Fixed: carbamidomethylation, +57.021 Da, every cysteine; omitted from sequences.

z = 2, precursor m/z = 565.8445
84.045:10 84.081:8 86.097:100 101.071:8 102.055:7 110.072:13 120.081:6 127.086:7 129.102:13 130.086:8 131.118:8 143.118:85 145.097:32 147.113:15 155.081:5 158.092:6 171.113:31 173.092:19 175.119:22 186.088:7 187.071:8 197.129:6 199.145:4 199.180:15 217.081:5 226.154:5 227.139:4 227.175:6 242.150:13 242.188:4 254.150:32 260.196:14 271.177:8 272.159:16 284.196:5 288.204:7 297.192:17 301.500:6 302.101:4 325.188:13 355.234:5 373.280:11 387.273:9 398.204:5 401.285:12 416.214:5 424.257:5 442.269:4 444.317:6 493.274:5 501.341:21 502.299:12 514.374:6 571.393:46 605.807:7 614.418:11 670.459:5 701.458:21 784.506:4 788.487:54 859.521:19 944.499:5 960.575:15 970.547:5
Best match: GLTASSLGALLK
How sure: 0.99
PTMs: none; Calculated monoisotopic mass: 1129.6707 Da; Mass error: +3.3 ppm; Cleavages seen: 10 of 11; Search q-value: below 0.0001; Neutral mass: 1129.674 Da
Marked peaks: {"imm(K-NH3)": 84.081, "imm(L/I)": 86.097, "y1-H2O": 129.102, "y1-NH3": 130.086, "a2": 143.118, "int(TA-CO)": 145.097, "y1": 147.113, "int(TA-H2O)": 155.081, "b2": 171.113, "int(TA)": 173.092, "int(LGA)": 242.150, "y2-H2O": 242.188, "b3-H2O": 254.150, "y2": 260.196, "b3": 272.159, "b4-H2O": 325.188, "int(LGAL)": 355.234, "y3": 373.280, "y4": 444.317, "y5": 501.341, "y6": 614.418, "y7": 701.458, "y8": 788.487, "y9": 859.521, "y10": 960.575}
Likely also present: LLDEGQAGENVGLLLR (3+, m/z 566.31): y1 175.119, b2 227.175, y2 288.204, y3 401.285, y4 514.374, y5 571.393, y6 670.459, y7 784.506

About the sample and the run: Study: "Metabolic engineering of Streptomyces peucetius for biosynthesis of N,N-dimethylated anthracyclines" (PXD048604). The sample was obtained from Streptomyces peucetius subsp. caesius. Enzyme used for proteolysis: trypsin. Instrument: Q Exactive HF, HCD.